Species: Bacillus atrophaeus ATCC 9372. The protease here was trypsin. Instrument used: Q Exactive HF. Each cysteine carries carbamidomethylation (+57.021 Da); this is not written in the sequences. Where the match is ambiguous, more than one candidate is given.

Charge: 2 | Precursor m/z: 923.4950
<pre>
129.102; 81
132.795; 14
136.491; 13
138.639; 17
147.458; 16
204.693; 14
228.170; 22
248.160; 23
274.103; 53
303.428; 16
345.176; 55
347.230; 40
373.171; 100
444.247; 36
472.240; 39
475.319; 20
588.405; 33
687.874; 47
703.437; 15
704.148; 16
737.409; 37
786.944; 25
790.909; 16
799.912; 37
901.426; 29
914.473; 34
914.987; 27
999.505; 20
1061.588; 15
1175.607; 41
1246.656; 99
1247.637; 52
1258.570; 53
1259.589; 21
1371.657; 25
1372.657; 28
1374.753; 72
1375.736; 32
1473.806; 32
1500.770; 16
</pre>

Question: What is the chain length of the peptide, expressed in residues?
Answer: Peptide length = 17 residues.

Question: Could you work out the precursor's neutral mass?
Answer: Take the m/z, subtract 1.00728, multiply what remains by 2, and you get 1844.975 Da.

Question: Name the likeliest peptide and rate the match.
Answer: ASDVVKADDELDLKVTK
Confidence in the match: 0.99
Competing matches: nothing close

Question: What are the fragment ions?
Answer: 248.160: y2+ | 347.230: y3+ | 475.319: y4+ | 588.405: y5+ | 703.437: y6+ | 1175.607: y10+ | 1246.656: y11+ | 1374.753: y12+ | 687.874: y12++ | 1473.806: y13+ | 737.409: y13++ | 786.944: y14++ | 274.103: b3+ | 373.171: b4+ | 472.240: b5+ | 901.426: b9+ | 1258.570: b12+ | 1371.657: b13+ | 799.912: b15++ | 129.102: y1-H2O+ | 790.909: b15-H2O++ | 345.176: a4+ | 444.247: a5+ | 914.473: parent-H2O++ | 914.987: parent-NH3++ | 228.170: int. VK | 1372.657: b13+ 13C

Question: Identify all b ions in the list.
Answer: b3, b4, b5, b9, b12, b13 and b15.

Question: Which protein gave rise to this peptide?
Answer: 30S ribosomal protein S1 (rpsA, A0ABN3ZBF6), residues 57 to 73.

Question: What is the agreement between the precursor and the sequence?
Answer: Referenced to the computed m/z of 923.4938, the error is +1.3 ppm.

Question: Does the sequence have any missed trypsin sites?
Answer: Yes; the enzyme missed 2, after K6 and K14.